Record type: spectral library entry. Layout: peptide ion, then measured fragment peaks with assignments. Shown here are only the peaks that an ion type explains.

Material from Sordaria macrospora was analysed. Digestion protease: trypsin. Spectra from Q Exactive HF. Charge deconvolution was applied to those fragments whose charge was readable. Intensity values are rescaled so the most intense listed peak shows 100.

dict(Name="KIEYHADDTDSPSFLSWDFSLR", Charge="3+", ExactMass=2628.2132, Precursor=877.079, peak_list={185.092: (6, "int(SP)"), 233.166: (3, "int(FL-CO)"), 261.159: (2, "int(FL)"), 288.204: (2, "y2"), 301.130: (2, "int(YH)"), 314.150: (6, "int(PSF-H2O)"), 332.161: (5, "int(PSF)"), 375.236: (5, "y3"), 430.171: (3, "int(EYH)"), 522.306: (28, "y4"), 629.277: (6, "b11-H2O^2+"), 629.771: (4, "b11-NH3^2+"), 637.332: (18, "y5"), 671.355: (9, "b5"), 686.804: (4, "b12^2+"), 742.394: (4, "b6"), 806.388: (2, "y6-NH3"), 823.412: (37, "y6"), 860.395: (3, "b15^2+"), 892.437: (5, "y7-H2O"), 910.444: (100, "y7"), 955.424: (2, "b8-NH3"), 972.446: (9, "b8"), 1023.528: (46, "y8"), 1055.485: (2, "b9-H2O"), 1073.495: (5, "b9"), 1170.596: (22, "y9"), 1188.520: (24, "b10"), 1247.557: (4, "a11"), 1275.550: (25, "b11"), 1354.680: (32, "y11"), 1441.625: (19, "b13-H2O"), 1459.639: (13, "b13"), 1578.714: (6, "a14"), 1588.694: (13, "b14-H2O"), 1606.705: (12, "b14"), 1788.817: (3, "b16-H2O")})
Match probability: 99%

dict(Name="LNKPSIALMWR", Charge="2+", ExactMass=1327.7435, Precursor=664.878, peak_list={158.096: (3, "y1-NH3"), 159.092: (4, "imm(W)"), 175.120: (8, "y1"), 185.093: (2, "int(PS)"), 200.140: (2, "a2"), 211.108: (4, "b2-NH3"), 226.156: (1, "int(KP)"), 228.135: (7, "b2"), 243.146: (10, "int(NK)"), 338.220: (1, "b3-H2O"), 339.203: (5, "b3-NH3"), 344.173: (1, "y2-NH3"), 361.199: (2, "y2"), 369.216: (2, "int(PSIA)"), 475.212: (2, "y3-NH3"), 492.241: (3, "y3"), 605.330: (2, "y4"), 676.361: (7, "y5"), 789.442: (4, "y6"), 859.449: (2, "y7-NH3"), 876.477: (9, "y7"), 973.531: (100, "y8"), 1101.629: (15, "y9"), 1215.667: (1, "y10")})
Match probability: 99%

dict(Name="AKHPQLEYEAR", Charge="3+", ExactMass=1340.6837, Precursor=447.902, peak_list={102.056: (19, "imm(E)"), 110.072: (42, "imm(H)"), 112.087: (6, "imm(R-NH3)"), 136.076: (70, "imm(Y)"), 158.093: (12, "y1-NH3"), 175.119: (43, "y1"), 198.124: (10, "int(PQ-CO)"), 200.140: (15, "b2"), 226.119: (36, "int(PQ)"), 229.131: (9, "y2-NH3"), 235.120: (16, "int(HP)"), 246.156: (71, "y2"), 265.118: (7, "int(EY-CO)"), 293.113: (7, "int(EY)"), 319.188: (28, "b3-H2O"), 337.200: (29, "b3"), 357.187: (9, "y3-H2O"), 375.199: (39, "y3"), 534.315: (10, "a5"), 538.263: (100, "y4"), 545.286: (14, "b5-NH3"), 562.308: (15, "b5"), 649.293: (25, "y5-H2O"), 658.368: (7, "b6-NH3"), 667.304: (54, "y5"), 780.391: (33, "y6"), 891.418: (7, "y7-NH3"), 988.474: (7, "y8-NH3"), 1005.497: (25, "y8")})
Match probability: 98%

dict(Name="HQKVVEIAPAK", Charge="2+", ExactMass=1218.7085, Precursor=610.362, peak_list={86.097: (4, "imm(L/I)"), 110.072: (53, "imm(H)"), 129.103: (19, "y1-H2O"), 130.087: (9, "y1-NH3"), 141.103: (5, "int(AP-CO)"), 147.113: (25, "y1"), 169.098: (12, "int(AP)"), 218.150: (10, "y2"), 229.119: (2, "int(VE)"), 240.133: (8, "int(APA)"), 248.115: (8, "b2-H2O"), 249.098: (28, "b2-NH3"), 266.125: (54, "b2"), 297.194: (6, "y3-H2O"), 315.203: (92, "y3"), 356.230: (2, "int(QKV)"), 386.240: (23, "y4"), 394.224: (4, "b3"), 413.240: (2, "int(VEIA)"), 453.264: (2, "b8^2+"), 475.279: (8, "b4-H2O"), 493.289: (4, "b4"), 499.326: (9, "y5"), 501.792: (4, "b9^2+"), 541.834: (2, "y10^2+"), 592.357: (4, "b5"), 601.848: (2, "precursor-NH3^2+"), 628.369: (6, "y6"), 721.406: (10, "b6"), 727.438: (12, "y7"), 806.493: (6, "a7"), 826.504: (16, "y8"), 834.486: (9, "b7"), 887.515: (2, "b8-H2O"), 905.523: (25, "b8"), 954.600: (41, "y9"), 1073.616: (1, "b10"), 1082.656: (8, "y10"), 1219.721: (100, "precursor")})
Match probability: 99%

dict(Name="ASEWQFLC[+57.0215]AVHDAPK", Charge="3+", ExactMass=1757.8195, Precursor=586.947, peak_list={129.103: (33, "y1-H2O"), 130.087: (13, "y1-NH3"), 131.082: (26, "a2"), 133.043: (13, "imm(C(cam))"), 141.066: (25, "b2-H2O"), 147.113: (25, "y1"), 159.077: (25, "b2"), 159.092: (100, "imm(W)"), 189.087: (15, "int(SE-CO)"), 199.072: (18, "int(SE-H2O)"), 217.083: (13, "int(SE)"), 226.155: (12, "y2-H2O"), 244.166: (55, "y2"), 315.145: (33, "int(WQ)"), 315.204: (32, "y3"), 324.130: (17, "int(HDA)"), 423.200: (14, "int(AVHD)"), 430.231: (27, "y4"), 567.293: (54, "y5"), 634.317: (17, "y11-H2O^2+"), 666.357: (27, "y6"), 737.396: (57, "y7"), 897.429: (37, "y8"), 1010.511: (71, "y9"), 1157.577: (79, "y10"), 1268.617: (68, "y11-NH3")})
Match probability: 99%